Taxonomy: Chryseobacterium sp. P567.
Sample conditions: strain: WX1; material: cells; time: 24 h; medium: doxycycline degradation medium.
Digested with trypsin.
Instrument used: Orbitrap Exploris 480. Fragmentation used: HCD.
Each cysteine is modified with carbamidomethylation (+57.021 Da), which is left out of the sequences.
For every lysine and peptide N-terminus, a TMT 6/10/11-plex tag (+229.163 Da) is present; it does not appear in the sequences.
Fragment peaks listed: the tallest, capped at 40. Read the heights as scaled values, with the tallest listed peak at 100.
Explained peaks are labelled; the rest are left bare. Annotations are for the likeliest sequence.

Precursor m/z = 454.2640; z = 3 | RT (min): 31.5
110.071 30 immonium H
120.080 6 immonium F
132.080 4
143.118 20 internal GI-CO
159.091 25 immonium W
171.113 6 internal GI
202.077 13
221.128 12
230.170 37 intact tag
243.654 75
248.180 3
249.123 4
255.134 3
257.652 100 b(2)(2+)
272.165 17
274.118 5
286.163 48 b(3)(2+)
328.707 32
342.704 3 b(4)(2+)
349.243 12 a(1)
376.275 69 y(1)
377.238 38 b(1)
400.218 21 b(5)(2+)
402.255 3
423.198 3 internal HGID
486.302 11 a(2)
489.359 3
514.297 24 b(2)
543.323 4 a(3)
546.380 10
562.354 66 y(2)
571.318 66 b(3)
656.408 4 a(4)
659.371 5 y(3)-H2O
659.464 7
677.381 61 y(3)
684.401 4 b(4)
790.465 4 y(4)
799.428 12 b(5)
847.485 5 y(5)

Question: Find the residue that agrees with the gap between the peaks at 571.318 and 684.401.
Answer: The residue matching the gap of 113.083 is leucine or isoleucine (L/I), residue mass 113.084.

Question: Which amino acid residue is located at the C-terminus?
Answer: The residue is lysine (K).

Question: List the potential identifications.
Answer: FHGIDWK
ID confidence: almost certain

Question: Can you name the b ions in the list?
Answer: b1, b2, b3, b4 and b5.